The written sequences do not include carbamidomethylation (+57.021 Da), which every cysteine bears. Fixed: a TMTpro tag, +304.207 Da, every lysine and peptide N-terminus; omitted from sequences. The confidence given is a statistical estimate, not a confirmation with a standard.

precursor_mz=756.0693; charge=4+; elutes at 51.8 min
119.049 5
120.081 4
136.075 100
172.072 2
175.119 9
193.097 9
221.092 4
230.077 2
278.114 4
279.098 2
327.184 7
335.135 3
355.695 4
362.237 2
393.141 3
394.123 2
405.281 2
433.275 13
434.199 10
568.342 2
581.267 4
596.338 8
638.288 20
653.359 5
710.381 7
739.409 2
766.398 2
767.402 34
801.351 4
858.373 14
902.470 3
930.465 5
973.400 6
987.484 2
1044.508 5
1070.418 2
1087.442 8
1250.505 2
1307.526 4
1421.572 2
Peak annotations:
mz,ion
175.119,y1 +R
434.199,y4 +GSD
581.267,y5 +F
638.288,y6 +G
801.351,y7 +Y
858.373,y8 +G
973.400,y9 +D
1087.442,y10 +N
1250.505,y11 +Y
1307.526,y12 +G
1421.572,y13 +N
362.237,b1 +G
433.275,b2 +A
596.338,b3 +Y
653.359,b4 +G
710.381,b5 +G
767.402,b6 +G
930.465,b7 +Y
987.484,b8 +G
1044.508,b9 +G
1070.418,y10-NH3
405.281,a2
568.342,a3
739.409,a6
902.470,a7
172.072,NG internal
193.097,YG-CO internal
221.092,YG internal
230.077,ND internal
278.114,YN internal
279.098,YD internal
335.135,YNG internal
393.141,DYN internal
394.123,YDD internal
120.081,imm(F)
136.075,imm(Y)
Assignment: GAYGGGYGGYDDYNGYNDGYGFGSDR [99%]
Chemical formula: C127[13C]7H174N32[15N]2O47
Share of listed intensity explained: 95%
Backbone bonds with an ion: 20 of 25
Measured neutral mass: 3020.248 Da
Stretches of unproven order: Y10-Y13, G23-D25

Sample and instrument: The sample under study is from Homo sapiens. Experimental condition: material: cells. Proteins were subjected to digestion with trypsin. Peptide fragmentation: HCD.